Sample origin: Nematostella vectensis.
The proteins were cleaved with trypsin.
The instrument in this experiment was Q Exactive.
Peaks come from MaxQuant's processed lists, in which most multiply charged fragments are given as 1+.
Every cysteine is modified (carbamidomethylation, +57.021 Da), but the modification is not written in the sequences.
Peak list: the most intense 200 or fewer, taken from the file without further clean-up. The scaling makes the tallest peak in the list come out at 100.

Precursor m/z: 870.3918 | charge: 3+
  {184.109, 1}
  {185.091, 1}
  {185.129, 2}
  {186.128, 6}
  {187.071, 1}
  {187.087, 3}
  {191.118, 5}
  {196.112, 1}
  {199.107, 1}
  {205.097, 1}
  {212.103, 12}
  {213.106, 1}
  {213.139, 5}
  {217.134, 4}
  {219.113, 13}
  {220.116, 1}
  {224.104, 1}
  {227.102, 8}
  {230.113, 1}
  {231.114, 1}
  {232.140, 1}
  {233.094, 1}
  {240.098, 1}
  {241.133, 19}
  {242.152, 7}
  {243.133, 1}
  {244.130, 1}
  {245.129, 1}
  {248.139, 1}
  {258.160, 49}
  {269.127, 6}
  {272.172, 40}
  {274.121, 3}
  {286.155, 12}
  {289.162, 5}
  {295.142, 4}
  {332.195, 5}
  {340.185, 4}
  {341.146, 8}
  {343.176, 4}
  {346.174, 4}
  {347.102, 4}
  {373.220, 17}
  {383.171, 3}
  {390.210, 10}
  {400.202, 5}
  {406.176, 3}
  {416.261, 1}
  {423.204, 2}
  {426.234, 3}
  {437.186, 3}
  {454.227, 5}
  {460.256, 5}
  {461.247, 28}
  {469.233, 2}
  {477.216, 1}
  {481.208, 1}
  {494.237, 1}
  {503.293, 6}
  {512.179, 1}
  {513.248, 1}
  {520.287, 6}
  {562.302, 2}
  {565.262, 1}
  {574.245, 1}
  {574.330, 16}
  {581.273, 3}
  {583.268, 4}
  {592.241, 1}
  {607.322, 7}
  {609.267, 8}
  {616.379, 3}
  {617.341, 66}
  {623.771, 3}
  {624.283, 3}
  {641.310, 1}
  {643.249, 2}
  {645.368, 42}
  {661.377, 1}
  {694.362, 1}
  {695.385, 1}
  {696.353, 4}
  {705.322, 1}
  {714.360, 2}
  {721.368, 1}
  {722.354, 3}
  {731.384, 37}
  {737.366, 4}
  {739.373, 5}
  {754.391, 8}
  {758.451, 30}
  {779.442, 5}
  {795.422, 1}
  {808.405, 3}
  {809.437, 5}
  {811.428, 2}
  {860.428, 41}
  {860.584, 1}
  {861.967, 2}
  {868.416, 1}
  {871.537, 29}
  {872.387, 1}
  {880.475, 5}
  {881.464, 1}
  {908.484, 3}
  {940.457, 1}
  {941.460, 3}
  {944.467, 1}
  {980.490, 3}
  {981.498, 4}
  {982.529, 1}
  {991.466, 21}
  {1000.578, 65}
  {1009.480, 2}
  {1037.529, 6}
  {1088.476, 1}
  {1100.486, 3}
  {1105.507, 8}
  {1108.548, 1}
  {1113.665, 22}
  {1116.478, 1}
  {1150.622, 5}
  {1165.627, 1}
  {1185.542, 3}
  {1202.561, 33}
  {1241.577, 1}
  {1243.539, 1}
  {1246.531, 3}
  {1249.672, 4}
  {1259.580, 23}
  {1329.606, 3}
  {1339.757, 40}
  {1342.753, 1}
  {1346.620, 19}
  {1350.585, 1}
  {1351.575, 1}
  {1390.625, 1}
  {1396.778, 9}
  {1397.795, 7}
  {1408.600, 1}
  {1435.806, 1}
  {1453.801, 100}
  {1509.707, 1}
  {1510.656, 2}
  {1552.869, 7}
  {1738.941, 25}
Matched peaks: 272.17 -> y2 | 373.22 -> y3 | 520.29 -> y4 | 617.34 -> y5 | 731.38 -> y6 | 860.43 -> y7 | 991.47 -> y8 | 1105.51 -> y9 | 1202.56 -> y10 | 1259.58 -> y11 | 1346.62 -> y12 | 219.11 -> b2 | 332.20 -> b3 | 460.26 -> b4 | 607.32 -> b5 | 754.39 -> b6 | 940.46 -> b8 | 1100.49 -> b9 | 1350.59 -> b11 | 714.36 -> y6-NH3 | 1088.48 -> y9-NH3 | 1185.54 -> y10-NH3 | 1241.58 -> y11-H2O | 737.37 -> b6-NH3 | 1246.53 -> b10-NH3 | 191.12 -> a2 | 341.15 -> ENP internal | 346.17 -> PFT internal | 347.10 -> GEC internal | 423.20 -> QFF internal | 481.21 -> FFGE internal | 220.12 -> b2 M+1
Likeliest peptide: FAIQFFGECYSGPNMENPFTPR
How sure: 0.99
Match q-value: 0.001 | Protein: Lysozyme (NEMVEDRAFT_v1g242983, A7S5E7) | Protein positions: 114-135 | Cleavage: one end was not made by the enzyme | Residues whose order the peaks leave open: F1-A2, G7-E8, P21-R22